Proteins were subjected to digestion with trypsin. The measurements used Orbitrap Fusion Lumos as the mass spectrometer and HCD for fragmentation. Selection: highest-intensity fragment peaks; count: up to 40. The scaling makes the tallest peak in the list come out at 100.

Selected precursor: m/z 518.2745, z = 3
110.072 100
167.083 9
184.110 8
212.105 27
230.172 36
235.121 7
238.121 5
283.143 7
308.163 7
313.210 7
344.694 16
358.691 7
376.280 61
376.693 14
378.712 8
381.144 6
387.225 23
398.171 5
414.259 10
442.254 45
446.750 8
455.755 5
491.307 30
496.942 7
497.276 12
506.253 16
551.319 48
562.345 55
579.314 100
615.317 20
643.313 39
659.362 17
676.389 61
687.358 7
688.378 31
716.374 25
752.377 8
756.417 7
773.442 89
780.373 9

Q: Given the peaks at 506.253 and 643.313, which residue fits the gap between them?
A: Gap 137.060: histidine (H), residue mass 137.059.

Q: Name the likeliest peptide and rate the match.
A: (+229.16)-M(+15.99)EHHPNADK(+229.16), 99%

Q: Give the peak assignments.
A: 110.072 -> H immonium, 184.110 -> internal-PN-CO, 212.105 -> internal-PN, 230.172 -> tag ion, 235.121 -> internal-HP, 283.143 -> internal-PNA, 376.280 -> y1, 378.712 -> y5-NH3^2, 387.225 -> y5^2, 398.171 -> internal-PNAD, 442.254 -> b2-CH4SO, 446.750 -> y6-H2O^2, 455.755 -> y6^2, 491.307 -> y2, 496.942 -> parent-CH4SO^3, 497.276 -> parent-CH4SO^3 13C, 506.253 -> b2, 562.345 -> y3, 579.314 -> b3-CH4SO, 615.317 -> a3, 643.313 -> b3, 659.362 -> y4-NH3, 676.389 -> y4, 716.374 -> b4-CH4SO, 752.377 -> a4, 756.417 -> y5-NH3, 773.442 -> y5, 780.373 -> b4

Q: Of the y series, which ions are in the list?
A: y1, y2, y3, y4, y5 and y6.